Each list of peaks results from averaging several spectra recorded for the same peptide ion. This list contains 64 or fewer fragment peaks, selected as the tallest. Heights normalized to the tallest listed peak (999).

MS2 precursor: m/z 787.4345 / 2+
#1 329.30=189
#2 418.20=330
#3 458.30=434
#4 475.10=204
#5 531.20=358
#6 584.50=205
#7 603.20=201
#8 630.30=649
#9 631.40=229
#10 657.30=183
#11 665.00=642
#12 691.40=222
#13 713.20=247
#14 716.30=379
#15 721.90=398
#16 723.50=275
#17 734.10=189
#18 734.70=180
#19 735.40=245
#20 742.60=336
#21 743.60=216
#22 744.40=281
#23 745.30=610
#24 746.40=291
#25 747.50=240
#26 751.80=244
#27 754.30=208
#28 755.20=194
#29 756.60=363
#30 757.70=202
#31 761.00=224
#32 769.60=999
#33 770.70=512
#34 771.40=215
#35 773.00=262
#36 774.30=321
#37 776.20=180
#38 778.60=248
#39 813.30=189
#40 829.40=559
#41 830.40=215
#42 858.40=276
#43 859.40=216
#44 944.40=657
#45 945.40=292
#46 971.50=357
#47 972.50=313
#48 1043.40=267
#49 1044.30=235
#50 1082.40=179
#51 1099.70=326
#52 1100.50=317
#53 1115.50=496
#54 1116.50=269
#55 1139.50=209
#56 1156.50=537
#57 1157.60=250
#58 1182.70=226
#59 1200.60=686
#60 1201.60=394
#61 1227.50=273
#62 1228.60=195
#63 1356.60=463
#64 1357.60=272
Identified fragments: 418.20 is y4; 531.20 is y5 +I; 630.30 is y6 +V; 745.30 is y7 +D; 858.40 is y8 +I; 971.50 is y9 +L; 1099.70 is y10 +Q; 1200.60 is y11 +T; 665.00 is y12++ +K; 721.90 is y13++ +N; 475.10 is b4; 603.20 is b5 +Q; 716.30 is b6 +L; 829.40 is b7 +I; 944.40 is b8 +D; 1043.40 is b9 +V; 1156.50 is b10 +I; 1227.50 is b11 +A; 1356.60 is b12 +E; 1139.50 is b10-NH3; 778.60 is precursor-H2O++; 631.40 is y6 M+1; 746.40 is y7 M+1; 830.40 is b7 M+1; 945.40 is b8 M+1; 1157.60 is b10 M+1; 1201.60 is y11 M+1; 1228.60 is b11 M+1; 1357.60 is b12 M+1
Assignment: MNKTQLIDVIAEKA (very strong)
Mods: none
Molecular formula: C68H120N18O22S
Calculated monoisotopic mass: 1572.8545 Da
Explained intensity: 52%
Protein: DNA-binding protein HU-alpha (hupA, P0ACF0)
Order not shown by the fragments: K13-A14

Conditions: The sample derives from Escherichia coli. Fragmentation by CID. The fragment scans are low resolution (about ±0.5 m/z).